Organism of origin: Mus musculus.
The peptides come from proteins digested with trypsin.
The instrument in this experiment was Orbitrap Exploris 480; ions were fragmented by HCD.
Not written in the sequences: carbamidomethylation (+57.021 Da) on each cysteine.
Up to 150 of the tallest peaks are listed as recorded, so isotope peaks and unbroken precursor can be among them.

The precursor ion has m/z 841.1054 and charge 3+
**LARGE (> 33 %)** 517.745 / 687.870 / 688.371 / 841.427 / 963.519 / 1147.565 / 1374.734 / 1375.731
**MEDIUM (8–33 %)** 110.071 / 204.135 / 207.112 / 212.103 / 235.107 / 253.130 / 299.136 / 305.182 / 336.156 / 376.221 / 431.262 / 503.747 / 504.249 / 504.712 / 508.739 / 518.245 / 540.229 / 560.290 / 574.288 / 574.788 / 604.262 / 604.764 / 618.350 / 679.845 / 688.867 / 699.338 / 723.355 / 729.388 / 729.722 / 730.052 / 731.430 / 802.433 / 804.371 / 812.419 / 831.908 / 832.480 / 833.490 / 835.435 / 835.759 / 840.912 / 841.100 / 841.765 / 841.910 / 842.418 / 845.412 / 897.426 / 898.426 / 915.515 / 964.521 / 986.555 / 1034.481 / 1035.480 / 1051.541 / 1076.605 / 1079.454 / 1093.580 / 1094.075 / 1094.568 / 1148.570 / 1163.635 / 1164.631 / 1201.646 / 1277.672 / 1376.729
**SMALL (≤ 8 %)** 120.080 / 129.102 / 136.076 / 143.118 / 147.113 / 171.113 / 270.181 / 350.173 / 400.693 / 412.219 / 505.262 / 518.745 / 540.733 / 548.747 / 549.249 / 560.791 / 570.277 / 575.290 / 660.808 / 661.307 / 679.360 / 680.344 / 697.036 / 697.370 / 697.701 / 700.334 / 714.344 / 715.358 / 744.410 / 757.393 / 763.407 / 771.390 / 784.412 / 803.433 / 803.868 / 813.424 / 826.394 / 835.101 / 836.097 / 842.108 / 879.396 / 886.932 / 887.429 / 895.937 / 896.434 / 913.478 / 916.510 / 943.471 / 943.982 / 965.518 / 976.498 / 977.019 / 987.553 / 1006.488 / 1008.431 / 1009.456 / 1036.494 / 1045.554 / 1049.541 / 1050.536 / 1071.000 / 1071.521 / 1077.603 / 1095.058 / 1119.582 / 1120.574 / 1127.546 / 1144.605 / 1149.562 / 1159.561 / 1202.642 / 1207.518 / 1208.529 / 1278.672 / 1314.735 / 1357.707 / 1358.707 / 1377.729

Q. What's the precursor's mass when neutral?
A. Computed: 2520.294 Da. Method: (m/z − 1.00728) × 3.

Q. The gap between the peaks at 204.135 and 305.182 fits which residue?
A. Delta = 101.047; match: threonine (T) (residue mass 101.048).

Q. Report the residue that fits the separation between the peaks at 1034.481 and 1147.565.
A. Between the peaks lies a gap of 113.084, matching leucine or isoleucine (L/I), for which the residue mass is 113.084.

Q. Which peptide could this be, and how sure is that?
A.
  SFTPHQQAHIPNSIMTILEATGK (99%)

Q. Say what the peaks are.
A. [(110.071, "imm(H)"), (120.080, "imm(F)"), (129.102, "y1-H2O"), (147.113, "y1"), (204.135, "y2"), (207.112, "a2"), (212.103, "internal PN"), (235.107, "b2"), (299.136, "internal PNS"), (305.182, "y3"), (336.156, "b3"), (376.221, "y4"), (412.219, "internal IPNS"), (505.262, "y5"), (508.739, "b9-H2O²⁺"), (517.745, "b9²⁺"), (518.245, "b9²⁺ M+1"), (518.745, "b9²⁺ M+2"), (574.288, "b10²⁺"), (574.788, "b10²⁺ M+1"), (575.290, "b10²⁺ M+2"), (618.350, "y6"), (679.360, "y13-NH3²⁺"), (687.870, "y13²⁺"), (688.371, "y13²⁺ M+1"), (688.867, "y13²⁺ M+2"), (699.338, "internal PHQQAH"), (714.344, "b13-H2O²⁺"), (723.355, "b13²⁺"), (729.388, "y20³⁺"), (729.722, "y20³⁺ M+1"), (730.052, "y20³⁺ M+2"), (731.430, "y7"), (744.410, "y14²⁺"), (826.394, "b7"), (832.480, "y8"), (833.490, "y8 M+1"), (835.101, "parent-H2O³⁺"), (835.435, "parent-H2O³⁺ M+1"), (841.100, "parent³⁺"), (845.412, "b15²⁺"), (886.932, "b16-H2O²⁺"), (887.429, "b16-H2O²⁺ M+1"), (895.937, "b16²⁺"), (896.434, "b16²⁺ M+1"), (897.426, "b8"), (898.426, "b8 M+1"), (943.471, "b17-H2O²⁺"), (943.982, "b17-H2O²⁺ M+1"), (963.519, "y9"), (964.521, "y9 M+1"), (965.518, "y9 M+2"), (1006.488, "a9"), (1034.481, "b9"), (1035.480, "b9 M+1"), (1076.605, "y10"), (1077.603, "y10 M+1"), (1093.580, "y20²⁺"), (1094.075, "y20²⁺ M+1"), (1094.568, "y20²⁺ M+2"), (1147.565, "b10"), (1148.570, "b10 M+1"), (1163.635, "y11"), (1164.631, "y11 M+1"), (1277.672, "y12"), (1278.672, "y12 M+1"), (1357.707, "y13-NH3"), (1358.707, "y13-NH3 M+1"), (1374.734, "y13"), (1375.731, "y13 M+1"), (1376.729, "y13 M+2"), (1377.729, "y13 M+3")]